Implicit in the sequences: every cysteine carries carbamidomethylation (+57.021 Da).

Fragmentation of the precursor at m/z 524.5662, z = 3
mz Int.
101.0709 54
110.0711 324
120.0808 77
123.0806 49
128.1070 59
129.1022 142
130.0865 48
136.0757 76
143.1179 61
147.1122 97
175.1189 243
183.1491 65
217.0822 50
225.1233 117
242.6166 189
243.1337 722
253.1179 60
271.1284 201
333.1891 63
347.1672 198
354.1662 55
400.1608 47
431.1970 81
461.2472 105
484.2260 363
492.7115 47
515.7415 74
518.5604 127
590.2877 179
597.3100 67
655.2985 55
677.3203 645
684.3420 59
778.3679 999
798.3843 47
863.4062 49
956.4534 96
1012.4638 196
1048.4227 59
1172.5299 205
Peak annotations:
- 110.0711: imm H
- 120.0808: imm F
- 175.1189: y1
- 242.6166: y4 2+
- 347.1672: y3
- 400.1608: b3
- 484.2260: y4
- 518.5604: precursor-H2O 3+
- 597.3100: y5
- 655.2985: y12 2+
- 684.3420: y6
- 798.3843: y7
- 956.4534: y9
- 1172.5299: y11
Leading candidate: FDHSESANSLHGDR, 99%
PTMs: none
Theoretical neutral mass: 1570.6760 Da
Precursor mass error: +0.5 ppm
Cleavages seen: 9 of 13
Residues whose order the peaks leave open: F1-D2, S4-E5, S6-A7, G12-D13

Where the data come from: The sample comes from Nicotiana benthamiana. Experimental condition: material: leaf nuclear fractions and isolated Cajal bodies; extract: fluorescence-activated sorted nuclei and particles, crosslink reversed; method: label-free, Orbitrap Exploris 480, top20 HCD; pooled peak list. Proteolysis was carried out with trypsin. Where isotope peaks gave a fragment's charge, it was converted to its singly charged m/z.